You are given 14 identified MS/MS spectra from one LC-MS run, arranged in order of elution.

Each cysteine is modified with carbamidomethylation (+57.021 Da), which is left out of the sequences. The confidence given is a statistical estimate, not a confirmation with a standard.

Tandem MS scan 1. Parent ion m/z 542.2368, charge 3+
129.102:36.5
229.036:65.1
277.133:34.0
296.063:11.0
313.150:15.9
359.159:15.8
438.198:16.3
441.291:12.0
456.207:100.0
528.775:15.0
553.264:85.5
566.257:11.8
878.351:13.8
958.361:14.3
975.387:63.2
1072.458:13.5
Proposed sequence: KDDPPPPEDDENKE [0.90]
Molecular formula: C67H101N17O30 | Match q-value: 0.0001 | From protein: S-phase kinase-associated protein 1 (SKP1, P63208)
Identified fragments: b_4+ 456.21, b_5+ 553.26, y_8+ 975.39, b_5++ 277.13, b_4-H2O+ 438.20, b_3+ 359.16, y_8-NH3+ 958.36, y_7+ 878.35, y_9+ 1072.46

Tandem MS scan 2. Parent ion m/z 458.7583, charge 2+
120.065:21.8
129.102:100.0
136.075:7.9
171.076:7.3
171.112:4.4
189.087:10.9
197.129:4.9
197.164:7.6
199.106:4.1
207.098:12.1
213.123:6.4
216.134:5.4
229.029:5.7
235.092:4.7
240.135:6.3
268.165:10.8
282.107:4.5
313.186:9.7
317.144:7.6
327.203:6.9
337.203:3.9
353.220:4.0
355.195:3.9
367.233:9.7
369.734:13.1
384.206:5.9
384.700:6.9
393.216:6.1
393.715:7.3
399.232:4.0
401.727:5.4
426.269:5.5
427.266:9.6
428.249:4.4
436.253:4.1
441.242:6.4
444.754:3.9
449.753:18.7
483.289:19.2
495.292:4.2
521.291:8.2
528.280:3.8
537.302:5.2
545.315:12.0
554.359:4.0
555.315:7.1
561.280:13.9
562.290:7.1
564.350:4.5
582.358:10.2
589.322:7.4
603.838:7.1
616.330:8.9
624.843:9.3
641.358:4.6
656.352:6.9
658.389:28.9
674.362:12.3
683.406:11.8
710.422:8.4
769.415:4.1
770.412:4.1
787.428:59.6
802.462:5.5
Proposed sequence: KSPVAVQST [0.99]
Molecular formula: C39H69N11O14 | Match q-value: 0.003 | From protein: Delta(3,5)-Delta(2,4)-dienoyl-CoA isomerase, mitochondrial (ECH1, Q13011)
Identified fragments: y_1+ 120.07, b_5+ 483.29, p-H2O++ 449.75, y_2+ 207.10, y_2-H2O+ 189.09, int. PVA 268.17, b_6+ 582.36, int. PVAV 367.23, b_3+ 313.19, b_7+ 710.42, y_3-H2O+ 317.14, b_2+ 216.13, b_6-H2O+ 564.35, int. PVAVQ 495.29, y_8-H2O+ 770.41, b_2-NH3+ 199.11, b_8++ 399.23, int. SPVA 355.20

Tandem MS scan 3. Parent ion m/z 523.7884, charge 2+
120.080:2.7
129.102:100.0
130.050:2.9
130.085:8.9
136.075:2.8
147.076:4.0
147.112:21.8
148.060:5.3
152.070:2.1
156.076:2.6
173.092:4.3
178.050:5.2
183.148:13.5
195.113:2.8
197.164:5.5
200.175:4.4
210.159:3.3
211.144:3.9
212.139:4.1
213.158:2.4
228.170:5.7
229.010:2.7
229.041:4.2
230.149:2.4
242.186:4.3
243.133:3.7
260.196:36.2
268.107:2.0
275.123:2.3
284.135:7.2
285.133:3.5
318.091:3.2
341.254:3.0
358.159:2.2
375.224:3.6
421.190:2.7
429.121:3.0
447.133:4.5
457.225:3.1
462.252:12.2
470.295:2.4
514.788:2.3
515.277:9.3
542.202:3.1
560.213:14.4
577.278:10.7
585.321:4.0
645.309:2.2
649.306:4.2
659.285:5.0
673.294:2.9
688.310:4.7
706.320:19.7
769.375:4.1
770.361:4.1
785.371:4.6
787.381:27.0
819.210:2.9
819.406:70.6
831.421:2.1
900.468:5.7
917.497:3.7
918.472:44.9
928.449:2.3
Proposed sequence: KVLEDSDLK [0.99]
Molecular formula: C45H79N11O17 | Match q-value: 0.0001 | From protein: Endoplasmic reticulum chaperone BiP (HSPA5, P11021)
Identified fragments: y_1-H2O+ 129.10, y_7+ 819.41, y_8+ 918.47, y_2+ 260.20, b_7+ 787.38, y_1+ 147.11, y_6+ 706.32, y_4+ 462.25, y_5+ 577.28, p-NH3++ 515.28, y_1-NH3+ 130.09, b_2+ 228.17, b_8+ 900.47, y_6-H2O+ 688.31, int. EDSD 447.13, a_2+ 200.18, y_2-H2O+ 242.19, b_7-H2O+ 769.38, b_7-NH3+ 770.36, b_5+ 585.32, b_2-NH3+ 211.14, int. LE 243.13, y_3+ 375.22, b_2-H2O+ 210.16, int. DSD 318.09, int. VLED 457.23, b_3+ 341.25, int. VL 213.16, b_4+ 470.30, p-H2O++ 514.79, int. LED 358.16

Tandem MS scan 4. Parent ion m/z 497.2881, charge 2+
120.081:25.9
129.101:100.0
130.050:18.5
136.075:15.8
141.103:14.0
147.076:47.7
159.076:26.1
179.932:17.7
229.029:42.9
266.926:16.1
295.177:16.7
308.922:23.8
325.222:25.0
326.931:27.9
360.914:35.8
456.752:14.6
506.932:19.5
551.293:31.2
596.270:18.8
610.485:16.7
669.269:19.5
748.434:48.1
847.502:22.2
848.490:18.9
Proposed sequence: KPVPPTQVQ [0.90]
Molecular formula: C45H76N12O13 | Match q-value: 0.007 | From protein: Calcium-dependent secretion activator 1 (CADPS, Q9ULU8)
Identified fragments: b_7+ 748.43, y_1+ 147.08, b_3+ 325.22, b_8+ 847.50, y_1-NH3+ 130.05

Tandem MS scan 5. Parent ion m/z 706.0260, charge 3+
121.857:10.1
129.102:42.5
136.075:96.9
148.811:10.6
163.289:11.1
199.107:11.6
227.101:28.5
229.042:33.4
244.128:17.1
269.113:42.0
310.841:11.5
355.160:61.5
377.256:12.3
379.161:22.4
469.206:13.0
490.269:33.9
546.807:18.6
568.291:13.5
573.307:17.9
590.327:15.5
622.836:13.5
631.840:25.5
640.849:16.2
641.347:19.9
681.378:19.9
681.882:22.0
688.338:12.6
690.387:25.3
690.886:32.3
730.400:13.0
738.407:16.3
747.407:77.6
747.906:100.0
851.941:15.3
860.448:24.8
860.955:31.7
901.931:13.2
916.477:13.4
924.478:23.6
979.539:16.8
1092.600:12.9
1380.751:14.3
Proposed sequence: KTVKHGAGAEISTVNPEQYS [0.90]
Molecular formula: C91H146N26O32 | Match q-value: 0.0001
Identified fragments: b_15++ isotope 747.91, immonium Y 136.08, b_15++ 747.41, int. PEQ 355.16, y_2+ 269.11, b_10++ 490.27, b_14++ isotope 690.89, b_17++ isotope 860.96, int. PE 227.10, b_13-H2O++ 631.84, b_14++ 690.39, b_17++ 860.45, b_18++ 924.48, y_3-H2O+ 379.16, b_14-NH3++ 681.88, b_13++ isotope 641.35, b_14-H2O++ 681.38, b_11++ 546.81, b_10+ 979.54, b_15-H2O++ 738.41, b_13++ 640.85, b_12++ 590.33, b_17-NH3++ 851.94, int. NPEQ 469.21, b_11+ 1092.60, int. PE-CO 199.11

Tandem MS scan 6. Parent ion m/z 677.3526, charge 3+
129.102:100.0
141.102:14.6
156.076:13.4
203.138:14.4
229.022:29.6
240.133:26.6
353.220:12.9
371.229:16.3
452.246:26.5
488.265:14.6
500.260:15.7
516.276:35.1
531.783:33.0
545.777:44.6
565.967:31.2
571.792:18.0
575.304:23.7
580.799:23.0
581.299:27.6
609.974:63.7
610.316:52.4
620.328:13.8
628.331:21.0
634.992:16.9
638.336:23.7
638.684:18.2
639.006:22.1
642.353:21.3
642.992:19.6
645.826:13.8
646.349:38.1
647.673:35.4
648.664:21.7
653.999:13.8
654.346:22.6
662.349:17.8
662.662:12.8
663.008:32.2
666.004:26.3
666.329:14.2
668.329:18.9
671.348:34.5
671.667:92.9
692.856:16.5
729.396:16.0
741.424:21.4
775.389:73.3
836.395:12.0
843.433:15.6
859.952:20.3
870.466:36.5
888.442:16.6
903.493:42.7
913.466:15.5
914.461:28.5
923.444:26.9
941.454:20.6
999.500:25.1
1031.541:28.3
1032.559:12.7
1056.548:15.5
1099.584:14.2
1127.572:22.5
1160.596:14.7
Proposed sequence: KREEVVEEGAKEARSELA [0.99]
Molecular formula: C84H144N26O32 | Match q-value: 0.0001 | From protein: Microtubule-associated protein 1A (MAP1A, P78559)
Identified fragments: p-NH3+++ 671.67, y_7+ 775.39, y_8+ 903.49, y_6+ 646.35, b_7+ 870.47, y_10++ 516.28, p-H2O+++ 671.35, b_16++ 914.46, y_10+ 1031.54, y_11++ isotope 581.30, y_8++ 452.25, b_8+ 999.50, y_5+ 575.30, y_11++ 580.80, b_10+ 1127.57, b_6+ 741.42, b_5+ 642.35, b_11++ 628.33, y_11-H2O++ 571.79, b_12++ 692.86, b_8++ 500.26, b_9+ 1056.55, y_11+ 1160.60, y_2+ 203.14

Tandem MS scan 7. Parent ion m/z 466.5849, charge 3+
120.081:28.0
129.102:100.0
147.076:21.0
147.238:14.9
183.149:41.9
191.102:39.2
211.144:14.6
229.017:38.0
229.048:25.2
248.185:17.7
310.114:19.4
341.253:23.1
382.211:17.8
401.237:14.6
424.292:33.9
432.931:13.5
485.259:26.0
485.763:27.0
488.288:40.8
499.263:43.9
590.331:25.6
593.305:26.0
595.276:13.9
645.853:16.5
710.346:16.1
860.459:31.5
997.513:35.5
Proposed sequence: KVIM[Oxidation]VTGDHPITA [0.99]
Molecular formula: C61H104N16O19S | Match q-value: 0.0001
Identified fragments: b_9++ 499.26, b_4+ 488.29, y_2+ 191.10, b_9+ 997.51, b_4-CH4SO+ 424.29, b_8+ 860.46, b_3+ 341.25, int. GDH 310.11, b_12-H2O++ 645.85, y_7+ 710.35, b_2-NH3+ 211.14, y_4+ 401.24

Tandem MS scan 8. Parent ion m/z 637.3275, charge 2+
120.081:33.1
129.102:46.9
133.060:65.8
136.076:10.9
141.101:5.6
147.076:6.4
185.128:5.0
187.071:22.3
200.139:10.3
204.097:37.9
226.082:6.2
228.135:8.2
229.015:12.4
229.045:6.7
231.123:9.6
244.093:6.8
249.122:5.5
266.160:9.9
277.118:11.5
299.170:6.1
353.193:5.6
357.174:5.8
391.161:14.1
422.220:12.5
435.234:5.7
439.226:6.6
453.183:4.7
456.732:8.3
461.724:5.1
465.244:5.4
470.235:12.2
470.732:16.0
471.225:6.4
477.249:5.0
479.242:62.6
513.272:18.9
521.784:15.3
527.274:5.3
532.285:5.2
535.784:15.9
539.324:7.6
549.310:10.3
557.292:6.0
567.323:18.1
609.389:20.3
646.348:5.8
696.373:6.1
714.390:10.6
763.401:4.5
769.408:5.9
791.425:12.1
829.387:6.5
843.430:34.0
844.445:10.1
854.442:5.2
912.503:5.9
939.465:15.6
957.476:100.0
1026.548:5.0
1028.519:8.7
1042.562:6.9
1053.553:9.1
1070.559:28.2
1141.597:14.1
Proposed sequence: KHSTIFENLAN [0.99]
Molecular formula: C56H88N16O18 | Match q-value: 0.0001 | From protein: Serotransferrin (TF, P02787)
Identified fragments: b_8+ 957.48, y_1+ 133.06, b_8++ 479.24, y_2+ 204.10, b_7+ 843.43, immonium F 120.08, b_9+ 1070.56, y_2-NH3+ 187.07, b_5+ 567.32, b_8-NH3++ 470.73, b_9++ 535.78, b_8-H2O+ 939.47, b_10+ 1141.60, int. FEN 391.16, b_7++ 422.22, b_8-H2O++ 470.24, int. FE 277.12, b_6+ 714.39, b_5-H2O+ 549.31, int. NL-CO 200.14, b_2+ 266.16, int. NL 228.14, a_9+ 1042.56, int. EN 244.09, int. HSTI 439.23, int. EN-H2O 226.08, y_3-H2O+ 299.17, int. ENL 357.17, b_3+ 353.19, int. FE-CO 249.12, b_9-NH3++ 527.27, int. LA 185.13

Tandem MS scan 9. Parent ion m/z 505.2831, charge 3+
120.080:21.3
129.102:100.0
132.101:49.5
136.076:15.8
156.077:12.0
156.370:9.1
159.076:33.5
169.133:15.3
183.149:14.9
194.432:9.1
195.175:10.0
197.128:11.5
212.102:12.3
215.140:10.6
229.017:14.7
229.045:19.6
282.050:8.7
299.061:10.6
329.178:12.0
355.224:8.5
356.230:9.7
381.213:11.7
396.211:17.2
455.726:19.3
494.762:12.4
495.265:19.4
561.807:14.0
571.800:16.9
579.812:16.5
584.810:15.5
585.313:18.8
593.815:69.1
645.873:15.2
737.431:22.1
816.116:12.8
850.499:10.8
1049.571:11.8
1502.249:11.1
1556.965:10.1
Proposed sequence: KIGGVTERM[Oxidation]PTPVI [0.90]
Molecular formula: C66H116N18O20S | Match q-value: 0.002 | From protein: Fumarate hydratase, mitochondrial (FH, P07954)
Identified fragments: b_11++ 593.82, y_1+ 132.10, b_11-H2O++ isotope 585.31, y_10++ 579.81, b_11-H2O++ 584.81, b_9++ 494.76, b_4+ 356.23

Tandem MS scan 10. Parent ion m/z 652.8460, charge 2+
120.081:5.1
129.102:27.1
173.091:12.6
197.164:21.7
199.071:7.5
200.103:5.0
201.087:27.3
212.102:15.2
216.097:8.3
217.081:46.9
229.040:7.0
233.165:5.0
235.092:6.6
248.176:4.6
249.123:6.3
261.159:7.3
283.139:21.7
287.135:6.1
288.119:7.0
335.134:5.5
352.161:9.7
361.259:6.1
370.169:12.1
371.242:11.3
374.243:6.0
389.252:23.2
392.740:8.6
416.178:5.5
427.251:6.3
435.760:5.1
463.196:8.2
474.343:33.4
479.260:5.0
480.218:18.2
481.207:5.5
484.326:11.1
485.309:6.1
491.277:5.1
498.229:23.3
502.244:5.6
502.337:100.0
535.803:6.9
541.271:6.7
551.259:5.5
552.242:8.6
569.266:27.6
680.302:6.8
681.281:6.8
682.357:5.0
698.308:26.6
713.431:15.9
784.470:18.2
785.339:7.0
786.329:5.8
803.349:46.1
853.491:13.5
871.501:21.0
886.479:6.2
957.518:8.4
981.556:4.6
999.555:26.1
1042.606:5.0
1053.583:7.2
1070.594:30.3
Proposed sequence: KFLIPNASQAES [0.99]
Molecular formula: C58H93N15O19 | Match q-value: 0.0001 | From protein: 14-3-3 protein zeta/delta (YWHAZ, P63104)
Identified fragments: b_4+ 502.34, y_2-H2O+ 217.08, y_8+ 803.35, a_4+ 474.34, b_10+ 1070.59, int. PNASQA 569.27, int. AE 201.09, b_9+ 999.56, int. PNASQ 498.23, b_3+ 389.25, int. PNA 283.14, b_8+ 871.50, b_7+ 784.47, b_6+ 713.43, int. PN 212.10, b_8-H2O+ 853.49, int. AE-CO 173.09, int. PNAS 370.17, b_3-H2O+ 371.24, b_4-H2O+ 484.33, b_7++ 392.74, int. SQ 216.10, int. FL 261.16, y_3-H2O+ 288.12, y_8-H2O+ 785.34, b_10++ 535.80, y_2+ 235.09, b_8-H2O++ 427.25, int. ASQ 287.14, b_4-NH3+ 485.31, a_3+ 361.26, int. FLI 374.24, y_8-NH3+ 786.33, y_4-H2O+ 416.18, b_9-H2O++ 491.28, immonium F 120.08, int. QA 200.10, a_10+ 1042.61, int. FL-CO 233.17, b_9-H2O+ 981.56, a_2+ 248.18

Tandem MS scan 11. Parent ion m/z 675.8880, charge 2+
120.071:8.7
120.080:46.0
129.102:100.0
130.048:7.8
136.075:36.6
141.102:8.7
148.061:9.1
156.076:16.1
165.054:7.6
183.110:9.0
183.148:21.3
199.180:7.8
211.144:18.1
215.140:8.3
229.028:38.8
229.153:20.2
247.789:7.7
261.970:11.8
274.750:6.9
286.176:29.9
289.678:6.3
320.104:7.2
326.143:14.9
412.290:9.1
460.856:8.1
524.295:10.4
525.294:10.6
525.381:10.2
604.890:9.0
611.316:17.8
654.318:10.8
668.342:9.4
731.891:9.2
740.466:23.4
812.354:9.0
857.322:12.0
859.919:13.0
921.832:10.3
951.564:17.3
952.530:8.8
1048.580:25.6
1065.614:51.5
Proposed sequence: KALVLNTPNNPLG [0.90]
Molecular formula: C60H103N17O18 | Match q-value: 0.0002 | From protein: Kynurenine--oxoglutarate transaminase 1 (KYAT1, Q16773)
Identified fragments: b_10+ 1065.61, y_3+ 286.18, b_10-NH3+ 1048.58, b_7+ 740.47, y_6+ 611.32, b_9+ 951.56, b_10-H2O++ 524.30, b_5+ 525.38, b_4+ 412.29, b_2-NH3+ 183.11

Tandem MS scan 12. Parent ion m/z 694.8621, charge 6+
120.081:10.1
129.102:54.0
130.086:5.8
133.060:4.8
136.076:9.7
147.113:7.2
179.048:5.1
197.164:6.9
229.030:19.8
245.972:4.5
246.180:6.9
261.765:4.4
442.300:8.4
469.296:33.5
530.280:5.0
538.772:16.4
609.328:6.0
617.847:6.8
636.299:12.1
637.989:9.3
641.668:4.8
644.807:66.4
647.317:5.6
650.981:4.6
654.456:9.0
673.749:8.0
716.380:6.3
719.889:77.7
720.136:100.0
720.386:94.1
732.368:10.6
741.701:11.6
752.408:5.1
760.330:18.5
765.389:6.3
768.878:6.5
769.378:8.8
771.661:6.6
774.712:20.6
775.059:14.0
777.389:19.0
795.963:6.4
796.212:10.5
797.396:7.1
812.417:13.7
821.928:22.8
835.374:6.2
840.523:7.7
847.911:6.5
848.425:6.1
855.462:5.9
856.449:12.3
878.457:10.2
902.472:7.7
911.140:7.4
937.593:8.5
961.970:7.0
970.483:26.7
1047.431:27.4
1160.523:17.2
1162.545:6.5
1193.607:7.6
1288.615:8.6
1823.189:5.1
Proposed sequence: KLTADFREDPDPRKVNLGVGAYRTDDCHPWVLPVVK [0.90]
Molecular formula: C186H291N53O54S | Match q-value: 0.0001 | From protein: Aspartate aminotransferase, cytoplasmic (GOT1, P17174)
Identified fragments: b_11++ 644.81, y_1-H2O+ 129.10, y_8++ 469.30, b_9++ 538.77, b_11-NH3++ 636.30, immonium F 120.08, immonium Y 136.08, y_6+ 654.46, b_11+ 1288.62, y_8+ 937.59, y_4+ 442.30, y_7+ 840.52, y_1+ 147.11, y_2+ 246.18, y_10++ 617.85, y_10-NH3++ 609.33, y_1-NH3+ 130.09

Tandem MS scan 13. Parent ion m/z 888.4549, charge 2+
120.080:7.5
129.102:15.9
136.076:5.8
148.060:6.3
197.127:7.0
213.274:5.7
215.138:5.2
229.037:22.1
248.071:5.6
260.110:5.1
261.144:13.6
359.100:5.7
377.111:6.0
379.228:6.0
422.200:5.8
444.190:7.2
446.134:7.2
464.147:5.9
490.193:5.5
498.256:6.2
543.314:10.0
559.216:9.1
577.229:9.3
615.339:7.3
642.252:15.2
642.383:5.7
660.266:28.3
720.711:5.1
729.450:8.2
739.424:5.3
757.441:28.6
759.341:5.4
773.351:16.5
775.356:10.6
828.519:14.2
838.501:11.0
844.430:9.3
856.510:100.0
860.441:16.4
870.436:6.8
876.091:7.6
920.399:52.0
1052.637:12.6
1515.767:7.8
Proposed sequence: KLSDVTLVPVSCSELE [0.90]
Molecular formula: C76H130N18O28S | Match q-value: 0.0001 | From protein: Putative hydrolase DDAH2 (DDAH2, O95865)
Identified fragments: b_8+ 856.51, y_8+ 920.40, b_7+ 757.44, int. PVSCSE 660.27, a_8+ 828.52, y_2+ 261.14, b_10+ 1052.64, b_8-H2O+ 838.50, b_5+ 543.31, a_7+ 729.45, b_14+ 1515.77, int. PVSC 444.19, int. VP 197.13, y_1+ 148.06, int. CSE 377.11, int. CSE-H2O 359.10, int. SC 248.07, int. CSEL 490.19, int. TL 215.14

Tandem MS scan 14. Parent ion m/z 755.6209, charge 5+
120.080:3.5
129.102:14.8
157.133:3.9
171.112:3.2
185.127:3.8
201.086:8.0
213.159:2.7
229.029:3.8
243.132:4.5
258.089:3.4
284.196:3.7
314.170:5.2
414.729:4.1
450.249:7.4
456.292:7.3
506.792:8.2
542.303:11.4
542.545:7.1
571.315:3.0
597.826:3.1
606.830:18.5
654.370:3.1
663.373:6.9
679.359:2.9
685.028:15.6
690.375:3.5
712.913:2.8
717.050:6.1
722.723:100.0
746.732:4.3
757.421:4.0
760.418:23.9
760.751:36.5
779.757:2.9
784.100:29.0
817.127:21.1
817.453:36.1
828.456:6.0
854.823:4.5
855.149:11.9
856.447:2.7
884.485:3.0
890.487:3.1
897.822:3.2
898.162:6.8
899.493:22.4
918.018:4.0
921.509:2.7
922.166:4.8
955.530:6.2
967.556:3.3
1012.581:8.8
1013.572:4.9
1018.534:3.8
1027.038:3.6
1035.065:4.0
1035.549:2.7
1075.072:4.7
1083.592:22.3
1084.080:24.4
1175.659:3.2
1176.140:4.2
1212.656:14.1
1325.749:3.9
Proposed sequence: KLGSGSVQAALAELVALPCLFTLQPRPSAARDAPRI [0.90]
Molecular formula: C167H281N49O48S | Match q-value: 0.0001 | From protein: Neurocan core protein (NCAN, O14594)
Identified fragments: y_19+++ 722.72, y_20+++ isotope 760.75, y_21+++ 784.10, y_20+++ 760.42, b_10+ 899.49, y_19++ 1083.59, y_22+++ 817.13, b_13++ 606.83, b_13+ 1212.66, b_12++ 542.30, b_11+ 1012.58, b_11++ 506.79, int. AE 201.09, b_10++ 450.25, y_4+ 456.29, b_14++ 663.37, y_24+++ isotope 898.16, b_9+ 828.46, int. LAE 314.17, y_19-NH3++ 1075.07, int. EL 243.13, y_23+++ 854.82, b_9++ 414.73, y_18++ 1035.07, b_8+ 757.42, int. AL-CO 157.13, b_14+ 1325.75, int. AL 185.13, int. LVA 284.20, y_18+++ 690.38, immonium F 120.08, int. PC 258.09, int. LG 171.11, y_21++ 1175.66, y_24+++ 897.82, b_14-H2O++ 654.37, b_13-H2O++ 597.83, y_5+ 571.32, b_15++ 712.91, y_25+++ 921.51, int. LV 213.16, y_10-H2O+ 1035.55

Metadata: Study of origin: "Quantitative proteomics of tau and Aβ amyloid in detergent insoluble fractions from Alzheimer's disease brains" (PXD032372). In terms of species, the sample is from Homo sapiens. Recorded for this sample: material: frontal cortex; clinical group: Alzheimer's disease. The protein sample was treated with Lys-N for digestion. Precursors were fragmented using HCD; instrument: Orbitrap Eclipse.